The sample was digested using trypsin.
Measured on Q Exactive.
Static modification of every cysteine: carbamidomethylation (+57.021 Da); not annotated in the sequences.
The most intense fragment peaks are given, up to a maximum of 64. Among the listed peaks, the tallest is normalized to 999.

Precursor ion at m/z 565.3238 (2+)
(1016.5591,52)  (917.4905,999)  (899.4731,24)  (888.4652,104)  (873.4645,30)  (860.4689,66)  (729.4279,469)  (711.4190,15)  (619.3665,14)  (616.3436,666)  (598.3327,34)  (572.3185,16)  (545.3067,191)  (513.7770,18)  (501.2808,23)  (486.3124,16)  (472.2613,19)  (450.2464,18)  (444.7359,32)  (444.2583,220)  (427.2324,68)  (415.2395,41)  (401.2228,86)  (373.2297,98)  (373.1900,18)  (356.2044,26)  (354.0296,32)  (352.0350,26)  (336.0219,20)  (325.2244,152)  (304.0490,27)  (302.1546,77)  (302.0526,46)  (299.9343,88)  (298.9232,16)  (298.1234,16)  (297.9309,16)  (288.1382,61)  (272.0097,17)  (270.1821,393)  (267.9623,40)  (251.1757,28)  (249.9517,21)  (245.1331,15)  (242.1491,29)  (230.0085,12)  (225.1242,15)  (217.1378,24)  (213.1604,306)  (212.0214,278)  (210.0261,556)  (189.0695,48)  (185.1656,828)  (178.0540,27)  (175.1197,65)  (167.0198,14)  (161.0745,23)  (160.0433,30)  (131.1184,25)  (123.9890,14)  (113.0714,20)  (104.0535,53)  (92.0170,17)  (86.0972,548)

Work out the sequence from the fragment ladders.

The neutral mass of the precursor (m/z 565.3238, 2+) is 1128.633 Da.

From a start of water plus a proton (19.018), the y ions read from the C-terminal end:
y1 175.1197: +156.1019 = R
y 444.2583: +269.1386 = a stretch that the mass alone does not identify
y 545.3067: +101.0484 = T
y 616.3436: +71.0369 = A
y 729.4279: +113.0843 = L/I
y 860.4689: +131.0410 = M
y 917.4905: +57.0216 = G
y 1016.5591: +99.0686 = V
Interval from the last y ion to the full peptide (MH+): 113.08 = L/I

The b series goes from the N-terminus, and its starting value is a proton (1.007):
b2 213.1604: +212.1531 = a gap (could be L/I + V, in either order)
b3 270.1821: +57.0217 = G
b4 401.2228: +131.0407 = M

So far the sequence reads LVGMLAT[269.1386 Da]R, with masses in place of the unread parts. I and L are not distinguished.

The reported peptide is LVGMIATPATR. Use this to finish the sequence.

PAT weighs 269.138, for the gap of 269.1386.
Peptide mass: 1128.633 Da (calculated).

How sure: 99%
Peak annotations: 917.49 [y9], 185.17 [a2], 616.34 [y6], 86.10 [immonium L/I], 729.43 [y7], 270.18 [b3], 213.16 [b2], 444.26 [y4], 545.31 [y5], 373.23 [a4], 401.22 [b4], 302.15 [internal GMI], 427.23 [y4-NH3], 860.47 [y8], 175.12 [y1], 288.14 [internal VGM], 104.05 [immonium M], 1016.56 [y10], 189.07 [internal GM], 598.33 [y6-H2O], 217.14 [internal MI-CO], 899.47 [y9-H2O], 161.07 [internal GM-CO], 373.19 [internal GMIA], 450.25 [y9-H2O 2+], 245.13 [internal MI], 711.42 [y7-H2O]